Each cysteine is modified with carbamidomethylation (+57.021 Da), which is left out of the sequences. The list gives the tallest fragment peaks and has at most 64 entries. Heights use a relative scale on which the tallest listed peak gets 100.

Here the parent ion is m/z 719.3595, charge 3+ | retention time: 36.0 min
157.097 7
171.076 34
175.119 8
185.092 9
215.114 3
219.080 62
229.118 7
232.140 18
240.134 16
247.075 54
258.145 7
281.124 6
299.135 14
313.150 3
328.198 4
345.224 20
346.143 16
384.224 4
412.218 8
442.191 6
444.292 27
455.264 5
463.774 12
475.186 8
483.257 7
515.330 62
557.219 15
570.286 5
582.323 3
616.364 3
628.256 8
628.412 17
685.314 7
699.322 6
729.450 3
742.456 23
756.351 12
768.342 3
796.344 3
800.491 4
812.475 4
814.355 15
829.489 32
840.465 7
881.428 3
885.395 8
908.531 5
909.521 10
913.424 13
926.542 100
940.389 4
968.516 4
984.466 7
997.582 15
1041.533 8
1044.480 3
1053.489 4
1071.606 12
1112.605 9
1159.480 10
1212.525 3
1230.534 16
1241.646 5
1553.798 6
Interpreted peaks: 157.097 (int PS-CO), 175.119 (y1), 185.092 (int PS), 215.114 (y2-NH3), 219.080 (a2), 229.118 (int VE), 232.140 (y2), 240.134 (int EK-H2O), 247.075 (b2), 258.145 (int EK), 281.124 (int PSN-H2O), 299.135 (int PSN), 313.150 (int PSQ), 328.198 (y3-NH3), 345.224 (y3), 346.143 (b3), 412.218 (int PSNL), 442.191 (int PSQE), 444.292 (y4), 455.264 (y9-NH3^2+), 463.774 (y9^2+), 475.186 (b4), 483.257 (int PSNLA), 515.330 (y5), 557.219 (int PSQED), 582.323 (int PSNLAV), 628.256 (int PSQEDA), 628.412 (y6), 742.456 (y7), 829.489 (y8), 908.531 (y9-H2O), 909.521 (y9-NH3), 926.542 (y9), 997.582 (y10), 1112.605 (y11), 1212.525 (b11-H2O), 1230.534 (b11), 1241.646 (y12), 1553.798 (y15)
Possible identities:
  DMVEKPSQEDAPSNLAVIGR 0.99
Modified residues: none; Elemental formula: C90H150N26O33S; Calculated monoisotopic mass: 2155.0579 Da; Explained intensity: 78%; Bond coverage: 16 of 19; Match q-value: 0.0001; Order not fixed by the main ion series: D1-M2, P6-Q8

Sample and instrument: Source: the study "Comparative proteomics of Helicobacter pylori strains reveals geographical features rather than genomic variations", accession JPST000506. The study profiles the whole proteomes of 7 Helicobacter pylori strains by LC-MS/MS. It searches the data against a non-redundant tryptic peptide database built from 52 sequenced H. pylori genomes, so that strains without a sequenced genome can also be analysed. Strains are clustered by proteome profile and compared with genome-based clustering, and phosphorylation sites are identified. Sample details: organism: Helicobacter pylori. The peptides result from digestion with trypsin.